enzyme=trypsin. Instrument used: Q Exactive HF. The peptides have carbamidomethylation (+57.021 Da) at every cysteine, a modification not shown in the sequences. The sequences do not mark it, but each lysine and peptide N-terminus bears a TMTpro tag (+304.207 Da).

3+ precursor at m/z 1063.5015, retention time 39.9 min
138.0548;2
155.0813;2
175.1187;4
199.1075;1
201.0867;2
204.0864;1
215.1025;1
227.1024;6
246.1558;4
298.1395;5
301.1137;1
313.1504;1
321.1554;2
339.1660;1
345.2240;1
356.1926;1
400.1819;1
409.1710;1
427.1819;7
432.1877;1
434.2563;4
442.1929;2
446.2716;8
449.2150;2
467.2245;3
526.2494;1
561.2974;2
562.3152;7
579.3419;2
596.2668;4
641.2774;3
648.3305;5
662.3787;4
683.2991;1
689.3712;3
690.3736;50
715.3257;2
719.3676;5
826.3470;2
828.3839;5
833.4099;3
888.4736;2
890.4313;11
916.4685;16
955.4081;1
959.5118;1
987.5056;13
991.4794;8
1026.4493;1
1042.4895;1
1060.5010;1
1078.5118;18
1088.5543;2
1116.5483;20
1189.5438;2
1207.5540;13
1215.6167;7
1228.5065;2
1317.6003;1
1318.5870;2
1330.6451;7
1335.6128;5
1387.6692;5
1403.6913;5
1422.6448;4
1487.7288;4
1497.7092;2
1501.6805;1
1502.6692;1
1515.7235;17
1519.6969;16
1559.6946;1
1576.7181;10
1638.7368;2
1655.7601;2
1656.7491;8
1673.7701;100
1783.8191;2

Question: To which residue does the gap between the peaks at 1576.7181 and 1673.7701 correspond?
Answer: With a residue mass of 97.0528, proline (P) matches the gap of 97.0520.

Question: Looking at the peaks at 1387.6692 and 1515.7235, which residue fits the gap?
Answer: The gap equals 128.0543 and corresponds to glutamine (Q), which has a residue mass of 128.0586.

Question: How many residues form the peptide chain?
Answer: 28 residues long.

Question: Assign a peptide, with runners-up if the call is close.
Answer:
1. EQQPEAEVDGQPGPSQESTGNASDTVAR | 99%

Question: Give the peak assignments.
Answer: y1 = 175.12; y2 = 246.16; y3 = 345.22; y4 = 446.27; y5 = 561.30; y6 = 648.33; y7 = 719.37; y8 = 833.41; y9 = 890.43; y10 = 991.48; y11 = 1078.51; y12 = 1207.55; y13 = 1335.61; y14 = 1422.64; y15 = 1519.70; y16 = 1576.72; y17 = 1673.77; b1 = 434.26; b2 = 562.32; b3 = 690.37; b5 = 916.47; b6 = 987.51; b7 = 1116.55; b8 = 1215.62; b9 = 1330.65; b10 = 1387.67; b11 = 1515.72; y11-18 = 1060.50; y12-18 = 1189.54; y13-18 = 1317.60; y13-17 = 1318.59; y15-18 = 1501.68; y15-17 = 1502.67; y16-17 = 1559.69; y17-18 = 1655.76; y17-17 = 1656.75; y17-18^2 = 828.38; y18-18 = 1783.82; b11-18 = 1497.71; a3 = 662.38; a5 = 888.47; a6 = 959.51; a7 = 1088.55; a11 = 1487.73; internal PG = 155.08; internal PE-28 = 199.11; internal EA = 201.09; internal VD = 215.10; internal PE = 227.10; internal PEA = 298.14; internal DGQ = 301.11; internal PSQ = 313.15; internal PGPS = 339.17; internal VDGQ = 400.18; internal PEAE = 427.18; internal PSQE = 442.19; internal PGPSQ = 467.22; internal PEAEV = 526.25; internal PGPSQE = 596.27; internal PEAEVD = 641.28

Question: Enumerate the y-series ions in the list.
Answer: y1, y2, y3, y4, y5, y6, y7, y8, y9, y10, y11, y12, y13, y14, y15, y16 and y17.

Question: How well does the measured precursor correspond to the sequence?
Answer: The calculated m/z is 1063.5015, so the error is 0.0 ppm.